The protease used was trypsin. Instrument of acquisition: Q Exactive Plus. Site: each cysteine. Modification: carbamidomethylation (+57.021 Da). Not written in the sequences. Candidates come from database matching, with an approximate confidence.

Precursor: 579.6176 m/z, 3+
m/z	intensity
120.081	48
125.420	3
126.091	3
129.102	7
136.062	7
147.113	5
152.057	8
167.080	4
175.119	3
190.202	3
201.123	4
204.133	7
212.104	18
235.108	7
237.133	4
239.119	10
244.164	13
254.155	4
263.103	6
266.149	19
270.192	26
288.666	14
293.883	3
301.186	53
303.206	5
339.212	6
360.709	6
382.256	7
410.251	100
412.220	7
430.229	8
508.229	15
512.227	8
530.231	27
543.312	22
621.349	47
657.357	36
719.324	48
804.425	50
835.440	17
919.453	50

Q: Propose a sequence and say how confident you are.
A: RIS(+79.97)APNVDFNLEGPK
Estimated confidence: 99%
Other candidates: n/a

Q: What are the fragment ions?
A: [(120.081, "Imm-F"), (129.102, "y1-H2O"), (147.113, "y1"), (212.104, "PN internal"), (235.108, "DF-CO internal"), (244.164, "y2"), (254.155, "b5-H3PO4(2+)"), (263.103, "DF internal"), (270.192, "b2"), (301.186, "y3"), (339.212, "b3-H3PO4"), (360.709, "b7-H3PO4(2+)"), (410.251, "b4-H3PO4"), (412.220, "y4-H2O"), (430.229, "y4"), (508.229, "b4"), (543.312, "y5"), (621.349, "b6-H3PO4"), (657.357, "y6"), (719.324, "b6"), (804.425, "y7"), (835.440, "b8-H3PO4"), (919.453, "y8")]

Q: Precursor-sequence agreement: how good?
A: m/z calculated: 579.6171. Resulting error: +0.9 ppm.